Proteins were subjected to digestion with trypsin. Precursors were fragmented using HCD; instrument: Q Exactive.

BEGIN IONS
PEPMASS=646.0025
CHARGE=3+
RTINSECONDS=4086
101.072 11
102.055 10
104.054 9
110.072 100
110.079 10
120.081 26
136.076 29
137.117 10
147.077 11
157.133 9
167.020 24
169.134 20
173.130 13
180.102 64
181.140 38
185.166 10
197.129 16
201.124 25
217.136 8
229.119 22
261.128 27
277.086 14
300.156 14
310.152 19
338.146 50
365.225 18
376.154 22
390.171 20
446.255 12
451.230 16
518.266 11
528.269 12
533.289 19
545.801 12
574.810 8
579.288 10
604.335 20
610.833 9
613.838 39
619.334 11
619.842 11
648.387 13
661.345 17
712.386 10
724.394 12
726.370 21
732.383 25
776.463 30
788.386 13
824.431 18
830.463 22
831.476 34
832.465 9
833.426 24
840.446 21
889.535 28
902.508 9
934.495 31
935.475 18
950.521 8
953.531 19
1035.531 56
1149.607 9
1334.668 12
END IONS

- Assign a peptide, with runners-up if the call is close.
  - IM(+15.99)EVIDAITTTAQSHQR(+6.02) - 0.99

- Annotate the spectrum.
  y1 181.14, y3 446.26, y4 533.29, y5 661.35, y6 732.38, y7 833.43, y8 934.50, y9 1035.53, y9(2+) 518.27, y10(2+) 574.81, y12 1334.67, y13(2+) 724.39, b2 261.13, b3 390.17, b7 788.39, b2-CH4SO 197.13, internal IDA 300.16, internal M(+15.99)EV 376.15, imm(Q) 101.07, imm(E) 102.06, imm(M) 104.05, imm(H) 110.07

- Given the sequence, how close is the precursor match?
  m/z (calc) = 646.0015; error = +1.5 ppm.

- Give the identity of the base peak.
  m/z 110.072 is identified as imm(H), representing the immonium ion of histidine.

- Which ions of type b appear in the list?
  b2, b3 and b7.

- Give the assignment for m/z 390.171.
  m/z 390.171 represents b3, namely the first 3 residues (IME), charge 1+.